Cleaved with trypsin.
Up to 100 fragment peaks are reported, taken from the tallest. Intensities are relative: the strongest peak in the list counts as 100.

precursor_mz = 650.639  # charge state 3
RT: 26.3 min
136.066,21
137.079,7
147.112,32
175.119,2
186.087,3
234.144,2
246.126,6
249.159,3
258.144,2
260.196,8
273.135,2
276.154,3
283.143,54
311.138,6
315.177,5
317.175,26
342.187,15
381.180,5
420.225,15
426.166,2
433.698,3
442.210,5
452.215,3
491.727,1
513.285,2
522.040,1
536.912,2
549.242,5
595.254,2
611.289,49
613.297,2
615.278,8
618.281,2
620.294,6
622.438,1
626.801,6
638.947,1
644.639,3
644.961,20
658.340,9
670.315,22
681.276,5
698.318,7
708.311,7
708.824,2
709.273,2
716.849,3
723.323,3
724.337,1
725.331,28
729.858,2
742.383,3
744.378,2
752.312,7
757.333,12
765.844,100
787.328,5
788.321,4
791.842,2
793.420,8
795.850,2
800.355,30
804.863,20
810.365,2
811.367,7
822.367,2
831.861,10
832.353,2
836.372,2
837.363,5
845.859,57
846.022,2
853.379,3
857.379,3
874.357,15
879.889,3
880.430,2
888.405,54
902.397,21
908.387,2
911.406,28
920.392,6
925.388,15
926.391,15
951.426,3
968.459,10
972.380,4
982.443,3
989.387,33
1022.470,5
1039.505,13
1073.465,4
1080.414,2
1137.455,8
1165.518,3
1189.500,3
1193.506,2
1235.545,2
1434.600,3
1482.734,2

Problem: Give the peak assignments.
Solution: 147.11 = y1 +K; 260.20 = y2 +L; 420.23 = y3 +C(cam); 698.32 = y5 +YD; 968.46 = y7 +NR; 1039.51 = y8 +A; 613.30 = y9 2+ +W; 670.32 = y10 2+ +N; 804.86 = y13 2+ +PGD; 536.91 = y13 3+; 186.09 = b2 +NA; 342.19 = b3 +R; 611.29 = b6 +PGD; 725.33 = b7 +N; 911.41 = b8 +W; 982.44 = b9 +A; 491.73 = b9 2+; 626.80 = b11 2+ +NR; 765.84 = b13 2+ +YD; 845.86 = b14 2+ +C(cam); 902.40 = b15 2+ +L; 951.43 = y7-NH3; 1022.47 = y8-NH3; 795.85 = y13-H2O 2+; 708.31 = b7-NH3; 618.28 = b11-NH3 2+; 757.33 = b13-NH3 2+; 644.64 = prec-H2O 3+; 644.96 = prec-NH3 3+; 549.24 = int NRYD

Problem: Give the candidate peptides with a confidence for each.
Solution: NARPGDNWANRYDC(cam)LK
Confidence: 0.99
Other contenders: -
Likely co-fragmented peptide: YFDSGDYAM(ox)SK, charge 2, m/z 650.26; its peaks: 234.14 = y2; 311.14 = b2; 381.18 = y3; 426.17 = b3; 452.22 = y4; 615.28 = y5; 787.33 = y7; 874.36 = y8; 989.39 = y9